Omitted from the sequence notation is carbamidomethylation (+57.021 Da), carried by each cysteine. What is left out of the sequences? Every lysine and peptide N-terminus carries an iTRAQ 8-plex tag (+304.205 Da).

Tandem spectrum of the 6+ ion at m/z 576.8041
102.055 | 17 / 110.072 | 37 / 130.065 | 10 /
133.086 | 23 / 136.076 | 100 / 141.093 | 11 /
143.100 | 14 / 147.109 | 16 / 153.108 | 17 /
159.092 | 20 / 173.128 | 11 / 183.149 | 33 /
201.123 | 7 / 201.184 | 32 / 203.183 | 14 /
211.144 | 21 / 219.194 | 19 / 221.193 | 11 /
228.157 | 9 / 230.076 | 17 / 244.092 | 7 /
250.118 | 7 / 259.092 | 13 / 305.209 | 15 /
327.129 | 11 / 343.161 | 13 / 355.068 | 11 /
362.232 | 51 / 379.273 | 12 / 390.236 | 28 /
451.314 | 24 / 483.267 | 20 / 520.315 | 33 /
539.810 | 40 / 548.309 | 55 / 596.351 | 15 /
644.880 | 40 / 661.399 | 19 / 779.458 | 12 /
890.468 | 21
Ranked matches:
1. GWINDINETQNTTVNYPIIADGDRK, 90%
Precursor mass error: -3.8 ppm
Backbone bonds with an ion: 10 of 24
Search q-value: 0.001
Measured neutral mass: 3454.781 Da
Residues whose order the peaks leave open: N4-D5, I6-Y16, A20-D21, G22-R24
Identified fragments: 102.055 (E immonium), 136.076 (Y immonium), 159.092 (W immonium), 173.128 (int TV-28), 183.149 (int PI-28), 201.123 (int TV), 211.144 (int PI), 230.076 (int ND), 244.092 (int NE), 305.209 (intact tag), 343.161 (int IND), 362.232 (b1), 390.236 (y4^2), 451.314 (y1), 483.267 (y6^2), 520.315 (a2), 539.810 (y7^2), 548.309 (b2), 596.351 (y8^2), 644.880 (y9^2), 661.399 (b3), 779.458 (y4), 890.468 (b5)

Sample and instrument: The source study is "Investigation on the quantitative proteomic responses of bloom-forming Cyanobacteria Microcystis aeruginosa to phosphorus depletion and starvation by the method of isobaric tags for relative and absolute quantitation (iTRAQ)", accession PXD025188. Organism of origin: Microcystis aeruginosa. Recorded for this sample: strain: FACHB-905; material: cells; medium: BG-11 with varied phosphorus; time: 7 days; mixed conditions: phosphorus 5.4 mg/L (2 replicates), 0.054 mg/L (3 replicates), 0 mg/L (3 replicates); fraction: SCX fraction 10. Digestion: trypsin. MS instrument: Q Exactive HF | fragmentation: HCD.